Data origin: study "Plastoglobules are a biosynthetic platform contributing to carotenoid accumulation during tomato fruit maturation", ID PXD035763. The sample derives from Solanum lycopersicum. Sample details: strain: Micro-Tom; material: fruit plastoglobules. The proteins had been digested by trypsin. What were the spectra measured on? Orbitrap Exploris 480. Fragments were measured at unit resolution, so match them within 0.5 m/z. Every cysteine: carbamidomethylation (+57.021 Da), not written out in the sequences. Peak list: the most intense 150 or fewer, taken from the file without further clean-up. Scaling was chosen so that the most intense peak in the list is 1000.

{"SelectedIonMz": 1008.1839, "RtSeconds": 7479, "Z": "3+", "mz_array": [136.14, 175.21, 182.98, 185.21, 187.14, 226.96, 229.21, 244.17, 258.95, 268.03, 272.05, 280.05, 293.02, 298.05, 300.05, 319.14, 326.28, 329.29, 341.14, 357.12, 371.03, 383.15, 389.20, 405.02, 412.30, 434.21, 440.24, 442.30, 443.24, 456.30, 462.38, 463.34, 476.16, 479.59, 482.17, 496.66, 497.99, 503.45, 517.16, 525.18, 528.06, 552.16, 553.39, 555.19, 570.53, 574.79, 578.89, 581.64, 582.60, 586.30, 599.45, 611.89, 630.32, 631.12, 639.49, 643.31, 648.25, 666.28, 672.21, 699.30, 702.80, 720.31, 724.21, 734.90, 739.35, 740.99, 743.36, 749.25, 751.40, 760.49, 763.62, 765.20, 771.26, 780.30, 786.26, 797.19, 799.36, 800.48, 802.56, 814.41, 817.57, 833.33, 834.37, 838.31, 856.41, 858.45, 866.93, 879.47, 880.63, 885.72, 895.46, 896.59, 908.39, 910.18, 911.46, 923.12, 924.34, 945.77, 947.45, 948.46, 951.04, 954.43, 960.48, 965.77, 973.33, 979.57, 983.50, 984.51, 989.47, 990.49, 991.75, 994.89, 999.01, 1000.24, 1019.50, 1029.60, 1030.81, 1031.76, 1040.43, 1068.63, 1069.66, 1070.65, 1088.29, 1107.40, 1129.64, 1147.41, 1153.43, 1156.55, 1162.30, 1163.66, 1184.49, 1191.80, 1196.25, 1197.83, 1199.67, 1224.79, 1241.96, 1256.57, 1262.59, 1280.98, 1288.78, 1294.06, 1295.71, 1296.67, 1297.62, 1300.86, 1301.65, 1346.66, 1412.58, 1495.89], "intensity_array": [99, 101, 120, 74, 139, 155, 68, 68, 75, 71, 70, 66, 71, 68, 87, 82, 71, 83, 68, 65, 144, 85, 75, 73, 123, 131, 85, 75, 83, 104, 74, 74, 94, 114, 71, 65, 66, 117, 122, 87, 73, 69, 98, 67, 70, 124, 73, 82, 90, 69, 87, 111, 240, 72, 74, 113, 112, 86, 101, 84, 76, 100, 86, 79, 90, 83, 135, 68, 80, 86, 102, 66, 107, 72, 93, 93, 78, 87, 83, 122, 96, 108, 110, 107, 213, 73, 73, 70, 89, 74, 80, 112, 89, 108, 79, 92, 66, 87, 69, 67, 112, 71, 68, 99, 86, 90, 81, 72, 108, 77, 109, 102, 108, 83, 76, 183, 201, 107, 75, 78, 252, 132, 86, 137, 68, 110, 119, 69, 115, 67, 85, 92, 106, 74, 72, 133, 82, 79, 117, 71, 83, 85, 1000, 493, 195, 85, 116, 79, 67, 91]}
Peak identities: 175.21 (y1 +R); 517.16 (y4 +ENV); 630.32 (y5 +L); 743.36 (y6 +L); 856.41 (y7 +L); 1069.66 (y10 +GGV); 1295.71 (y12 +PE); 1495.89 (y14 +SL); 1196.25 (y22++); 1224.79 (y23++ +G); 187.14 (b2 +AD); 858.45 (b8); 1412.58 (b13); 631.12 (y5 13C); 1070.65 (y10 13C); 1296.67 (y12 13C)
Proposed sequence: ADDCIGPEVDKLVDSLPEGGVLLLENVR
Probability: 90%
Could also be: nothing close
Modifications: only the fixed ones | Precursor error: -1.0 ppm | Bonds covered: 13 of 27 | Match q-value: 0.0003 | Organism: Solanum lycopersicum | Observed mass: 3021.530 Da | Order taken from the database: A1-D2, D3-I5, P7-E8, V9-V13, S15-L16, P17-E18, G19-V21, E25-V27